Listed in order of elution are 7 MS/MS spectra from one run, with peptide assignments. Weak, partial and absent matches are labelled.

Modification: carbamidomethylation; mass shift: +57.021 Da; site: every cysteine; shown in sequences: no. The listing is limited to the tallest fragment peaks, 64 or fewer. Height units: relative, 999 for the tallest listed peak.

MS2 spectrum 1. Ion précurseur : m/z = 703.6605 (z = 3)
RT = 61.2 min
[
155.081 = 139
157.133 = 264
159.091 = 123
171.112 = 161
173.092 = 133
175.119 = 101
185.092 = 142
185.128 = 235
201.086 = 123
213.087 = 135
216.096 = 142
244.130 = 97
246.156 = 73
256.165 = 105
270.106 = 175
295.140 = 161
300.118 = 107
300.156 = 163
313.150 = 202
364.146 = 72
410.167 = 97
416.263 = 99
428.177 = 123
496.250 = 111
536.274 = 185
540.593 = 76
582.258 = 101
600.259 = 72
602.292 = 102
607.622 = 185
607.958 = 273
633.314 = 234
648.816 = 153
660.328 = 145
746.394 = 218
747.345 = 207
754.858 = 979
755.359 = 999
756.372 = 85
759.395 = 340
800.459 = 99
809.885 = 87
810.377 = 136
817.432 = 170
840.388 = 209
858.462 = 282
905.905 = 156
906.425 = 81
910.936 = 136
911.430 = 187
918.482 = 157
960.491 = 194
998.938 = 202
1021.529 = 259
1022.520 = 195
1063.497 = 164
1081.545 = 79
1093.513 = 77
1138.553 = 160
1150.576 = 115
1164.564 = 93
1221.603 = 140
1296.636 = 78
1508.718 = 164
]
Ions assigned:
755.359 y14++ isotope
754.858 y14++
607.958 y17+++ isotope
633.314 y5
746.394 y6
313.150 int. PSQ
911.430 y17++ isotope
607.622 y17+++
270.106 b3-H2O
817.432 y7
1508.718 y14
295.140 int. PSQ-H2O
1138.553 y10
918.482 y8
648.816 y12++
216.096 int. SAG
155.081 b2-H2O
810.377 y15-NH3++
910.936 y17++
173.092 b2
428.177 int. DPSQ
496.250 y4
300.118 int. DPS
175.119 y1
582.258 b6-H2O
809.885 y15-H2O++
1081.545 y9
1296.636 y12
600.259 b6
Putative peptide: ATDPSQPDSAGYTALHYASR with an M+1 precursor, probability 99%
PTMs: none
Explained intensity: 53%
Bonds covered: 12 of 19

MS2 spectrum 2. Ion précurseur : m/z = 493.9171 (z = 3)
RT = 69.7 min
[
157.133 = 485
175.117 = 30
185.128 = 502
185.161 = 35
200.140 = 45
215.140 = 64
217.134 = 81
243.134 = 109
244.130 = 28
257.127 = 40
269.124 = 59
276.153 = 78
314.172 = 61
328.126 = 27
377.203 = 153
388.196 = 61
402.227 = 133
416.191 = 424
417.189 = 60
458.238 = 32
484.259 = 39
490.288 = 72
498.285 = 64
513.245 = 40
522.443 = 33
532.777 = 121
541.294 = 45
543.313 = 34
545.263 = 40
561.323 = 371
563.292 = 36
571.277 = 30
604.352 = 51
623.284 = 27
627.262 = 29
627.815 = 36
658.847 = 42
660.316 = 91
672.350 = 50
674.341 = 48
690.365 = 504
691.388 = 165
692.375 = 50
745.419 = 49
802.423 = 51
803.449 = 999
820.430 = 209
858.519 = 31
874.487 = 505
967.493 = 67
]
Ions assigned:
416.191 b4
820.430 y7
691.388 y6
532.777 y9++
660.316 b6
967.493 y8
388.196 a4
269.124 b3
604.352 y5
802.423 y7-H2O
545.263 b10++
513.245 b5
484.259 y8++
Putative peptide: QS(-18.01)AFPFESGRPFK, probability 85%
PTMs: dehydration on S2
Explained intensity: 22%
Bonds covered: 7 of 12

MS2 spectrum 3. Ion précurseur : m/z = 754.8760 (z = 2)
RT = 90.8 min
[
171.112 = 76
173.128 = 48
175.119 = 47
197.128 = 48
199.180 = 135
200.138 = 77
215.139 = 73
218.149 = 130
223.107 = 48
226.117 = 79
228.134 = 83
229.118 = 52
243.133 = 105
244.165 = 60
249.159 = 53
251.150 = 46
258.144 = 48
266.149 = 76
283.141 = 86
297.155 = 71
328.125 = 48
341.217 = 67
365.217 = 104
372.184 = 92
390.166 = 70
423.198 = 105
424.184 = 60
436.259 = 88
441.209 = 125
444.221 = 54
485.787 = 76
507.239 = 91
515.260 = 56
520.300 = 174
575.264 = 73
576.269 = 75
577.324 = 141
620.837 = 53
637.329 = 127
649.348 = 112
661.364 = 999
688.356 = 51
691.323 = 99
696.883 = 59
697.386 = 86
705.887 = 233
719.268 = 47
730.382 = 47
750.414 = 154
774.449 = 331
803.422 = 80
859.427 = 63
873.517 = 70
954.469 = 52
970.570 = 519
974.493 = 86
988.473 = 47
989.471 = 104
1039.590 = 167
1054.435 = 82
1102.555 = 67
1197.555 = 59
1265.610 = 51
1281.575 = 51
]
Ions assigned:
661.364 y6
970.570 y9
774.449 y7
705.887 prec-H3PO4++
520.300 y10-H3PO4++
1039.590 y10-H3PO4
750.414 b8-H3PO4
577.324 y11-H3PO4++
218.149 y2
637.329 b7-H3PO4
441.209 b5-H3PO4
649.348 y13-H3PO4++
365.217 y3
372.184 b4
436.259 y4
226.117 int. PQ
200.138 y2-H2O
485.787 y9++
171.112 b2
297.155 int. PQA
873.517 y8
515.260 int. PQAFA
444.221 int. PQAF
620.837 y12-H3PO4++
197.128 int. PV
258.144 b3
Putative peptide: LGSNS(+79.97)PVLPQAFAK, probability 99%
PTMs: phosphorylation on S5
Explained intensity: 61%
Bonds covered: 10 of 13

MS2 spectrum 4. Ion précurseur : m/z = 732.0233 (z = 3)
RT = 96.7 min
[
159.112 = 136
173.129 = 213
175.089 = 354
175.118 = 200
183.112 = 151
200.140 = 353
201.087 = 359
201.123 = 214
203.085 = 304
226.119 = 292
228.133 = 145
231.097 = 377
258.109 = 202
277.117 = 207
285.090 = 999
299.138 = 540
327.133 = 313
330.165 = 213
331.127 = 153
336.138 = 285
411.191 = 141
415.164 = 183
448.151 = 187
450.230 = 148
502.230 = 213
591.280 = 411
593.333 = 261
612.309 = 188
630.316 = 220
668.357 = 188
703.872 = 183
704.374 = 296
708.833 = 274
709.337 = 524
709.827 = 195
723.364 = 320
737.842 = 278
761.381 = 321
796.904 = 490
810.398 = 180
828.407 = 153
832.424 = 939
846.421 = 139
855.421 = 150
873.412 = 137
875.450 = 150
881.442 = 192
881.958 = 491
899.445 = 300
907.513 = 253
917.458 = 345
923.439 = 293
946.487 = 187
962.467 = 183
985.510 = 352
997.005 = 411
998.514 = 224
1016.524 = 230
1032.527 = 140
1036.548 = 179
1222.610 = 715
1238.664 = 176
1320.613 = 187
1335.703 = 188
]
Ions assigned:
709.337 y12++ isotope
336.138 b3
708.833 y12++
175.118 y1
962.467 y8
Putative peptide: GMFLISAGPPEMYEVHTASR with an M+1 precursor, probability 40%

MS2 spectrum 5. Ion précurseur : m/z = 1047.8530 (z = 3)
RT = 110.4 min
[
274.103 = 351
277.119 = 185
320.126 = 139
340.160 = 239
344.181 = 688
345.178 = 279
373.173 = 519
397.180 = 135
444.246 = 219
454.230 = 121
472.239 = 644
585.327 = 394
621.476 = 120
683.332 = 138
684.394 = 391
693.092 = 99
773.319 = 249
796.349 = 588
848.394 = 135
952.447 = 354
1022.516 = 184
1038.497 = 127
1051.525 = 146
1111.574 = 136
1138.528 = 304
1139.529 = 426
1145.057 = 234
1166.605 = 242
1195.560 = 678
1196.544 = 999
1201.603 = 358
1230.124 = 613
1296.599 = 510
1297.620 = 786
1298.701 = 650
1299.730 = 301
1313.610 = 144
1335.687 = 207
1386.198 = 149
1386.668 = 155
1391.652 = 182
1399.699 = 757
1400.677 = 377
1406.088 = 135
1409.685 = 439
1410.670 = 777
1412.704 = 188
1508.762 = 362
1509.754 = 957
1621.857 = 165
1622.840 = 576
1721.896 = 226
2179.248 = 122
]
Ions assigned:
1509.754 b13
1399.699 b28++
344.181 y3
472.239 y4
1230.124 b24++
1201.603 b23++
340.160 int. PGGQ
1145.057 b22++
1335.687 b27++
1412.704 b12
1022.516 b19++
320.126 b3
683.332 y7
454.230 y4-H2O
Putative peptide: GDFFPPERPQQLPHGLGGIGMGLGPGGQPID, probability 90%
PTMs: none
Explained intensity: 29%
Bonds covered: 9 of 30

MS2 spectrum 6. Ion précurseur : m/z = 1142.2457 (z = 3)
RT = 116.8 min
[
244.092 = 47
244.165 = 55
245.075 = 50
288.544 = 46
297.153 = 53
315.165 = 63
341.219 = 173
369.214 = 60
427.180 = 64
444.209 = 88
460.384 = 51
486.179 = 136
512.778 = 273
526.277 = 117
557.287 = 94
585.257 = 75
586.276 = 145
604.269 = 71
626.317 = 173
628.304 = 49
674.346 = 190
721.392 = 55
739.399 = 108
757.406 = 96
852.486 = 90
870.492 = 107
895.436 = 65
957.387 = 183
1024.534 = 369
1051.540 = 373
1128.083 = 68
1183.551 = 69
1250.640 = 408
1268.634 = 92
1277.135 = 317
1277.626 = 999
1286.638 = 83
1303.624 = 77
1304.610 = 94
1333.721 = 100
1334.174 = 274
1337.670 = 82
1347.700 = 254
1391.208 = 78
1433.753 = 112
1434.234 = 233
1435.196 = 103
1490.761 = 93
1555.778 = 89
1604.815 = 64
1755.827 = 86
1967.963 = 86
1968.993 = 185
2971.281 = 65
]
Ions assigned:
1277.626 y24++ isotope
1250.640 y11
1024.534 y9
1277.135 y24++
512.778 y9++
626.317 b6-H2O
341.219 int. LLN
1433.753 y27++
739.399 b7-H2O
870.492 b8
757.406 b7
557.287 b5
1268.634 y24-NH3++
852.486 b8-H2O
444.209 b4
1967.963 y18
1337.670 y12
604.269 y5
427.180 b4-NH3
315.165 b3
297.153 b3-H2O
Putative peptide: SQVELSLLPSDTGKPDLFSASPEPPLLNGEER with an M+2 precursor, probability 90%
PTMs: none
Explained intensity: 51%
Bonds covered: 10 of 31

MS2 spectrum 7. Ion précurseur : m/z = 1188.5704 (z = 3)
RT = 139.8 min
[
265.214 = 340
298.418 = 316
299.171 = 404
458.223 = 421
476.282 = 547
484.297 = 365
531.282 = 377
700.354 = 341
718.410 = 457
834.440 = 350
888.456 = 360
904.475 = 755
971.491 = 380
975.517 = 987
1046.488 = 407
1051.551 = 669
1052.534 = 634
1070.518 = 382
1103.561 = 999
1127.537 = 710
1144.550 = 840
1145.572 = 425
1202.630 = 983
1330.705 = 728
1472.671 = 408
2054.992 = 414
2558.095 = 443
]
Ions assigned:
1103.561 y10
975.517 y9
1202.630 y11
904.475 y8
1330.705 y12
476.282 y4
718.410 y6
458.223 b4
299.171 int. AVQ
971.491 b9
700.354 b6
Putative peptide: ESQIELSALQSMMAVQEDELQVQAADLESLTR with an M+1 precursor, probability 30% or ESQIELSALQSMMAVQ(+0.98)EDELQVQAADLESLTR, probability 30% or ESQIELSALQ(+0.98)SMMAVQEDELQVQAADLESLTR, probability 25%
The extra dalton could be deamidation or an isotope peak.

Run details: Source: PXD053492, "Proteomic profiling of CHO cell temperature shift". The material is from Cricetulus griseus. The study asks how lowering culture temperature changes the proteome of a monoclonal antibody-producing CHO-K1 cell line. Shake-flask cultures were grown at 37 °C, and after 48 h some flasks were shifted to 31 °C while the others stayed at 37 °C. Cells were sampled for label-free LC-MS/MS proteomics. Experimental condition: strain: CHO-K1 (monoclonal antibody producing); material: cells; medium: SFM-II; treatment: temperature shift to 31 °C. Peptides were generated by digestion with trypsin. Instrument: Orbitrap Eclipse; fragmentation: HCD.